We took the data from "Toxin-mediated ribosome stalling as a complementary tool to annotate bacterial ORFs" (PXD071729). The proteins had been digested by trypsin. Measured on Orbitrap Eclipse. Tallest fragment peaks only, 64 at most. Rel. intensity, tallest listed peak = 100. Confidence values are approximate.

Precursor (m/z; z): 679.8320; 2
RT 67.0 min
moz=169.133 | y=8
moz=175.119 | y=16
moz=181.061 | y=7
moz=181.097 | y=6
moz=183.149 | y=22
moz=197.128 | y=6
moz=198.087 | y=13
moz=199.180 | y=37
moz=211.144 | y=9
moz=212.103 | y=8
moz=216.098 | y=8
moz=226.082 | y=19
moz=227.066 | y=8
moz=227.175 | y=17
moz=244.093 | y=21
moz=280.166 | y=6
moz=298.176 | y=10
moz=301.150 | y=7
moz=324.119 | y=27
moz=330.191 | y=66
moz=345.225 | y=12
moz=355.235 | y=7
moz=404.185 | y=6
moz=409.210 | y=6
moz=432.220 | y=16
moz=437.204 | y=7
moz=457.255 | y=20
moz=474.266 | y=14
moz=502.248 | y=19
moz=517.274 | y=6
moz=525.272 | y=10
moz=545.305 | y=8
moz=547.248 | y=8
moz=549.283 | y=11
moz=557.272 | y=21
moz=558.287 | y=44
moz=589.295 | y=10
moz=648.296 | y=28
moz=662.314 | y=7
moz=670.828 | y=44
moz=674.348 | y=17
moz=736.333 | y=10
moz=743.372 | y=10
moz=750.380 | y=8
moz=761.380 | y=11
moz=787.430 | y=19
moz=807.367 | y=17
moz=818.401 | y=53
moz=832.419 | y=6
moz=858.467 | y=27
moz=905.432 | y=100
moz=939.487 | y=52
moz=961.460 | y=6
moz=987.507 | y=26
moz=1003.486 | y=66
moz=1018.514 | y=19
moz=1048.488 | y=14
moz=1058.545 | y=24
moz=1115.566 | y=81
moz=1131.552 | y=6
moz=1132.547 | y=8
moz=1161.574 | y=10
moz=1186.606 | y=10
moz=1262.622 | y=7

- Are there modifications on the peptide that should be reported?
  None.

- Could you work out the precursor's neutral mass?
  The calculation (m/z − 1.00728) × 2 returns 1357.649 Da.

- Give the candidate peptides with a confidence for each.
  QDPLSGLTDQER
Match probability: 99%

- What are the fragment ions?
  175.119 is y1, 183.149 is internal-PL-CO, 211.144 is internal-PL, 216.098 is a2, 226.082 is b2-H2O, 227.066 is b2-NH3, 244.093 is b2, 280.166 is internal-PLS-H2O, 298.176 is internal-PLS, 324.119 is b3-NH3, 432.220 is y3, 437.204 is b4-NH3, 547.248 is y4, 549.283 is y10-H2O++, 558.287 is y10++, 648.296 is y5, 670.828 is precursor-H2O++, 743.372 is y6-H2O, 761.380 is y6, 818.401 is y7, 905.432 is y8, 1018.514 is y9, 1115.566 is y10
Looks chimeric with: ATGAAEAIEAEGLR (2+), giving 301.150 is b4, 345.225 is y3, 474.266 is y4, 545.305 is y5, 674.348 is y6, 787.430 is y7, 858.467 is y8, 987.507 is y9, 1058.545 is y10, 1186.606 is y12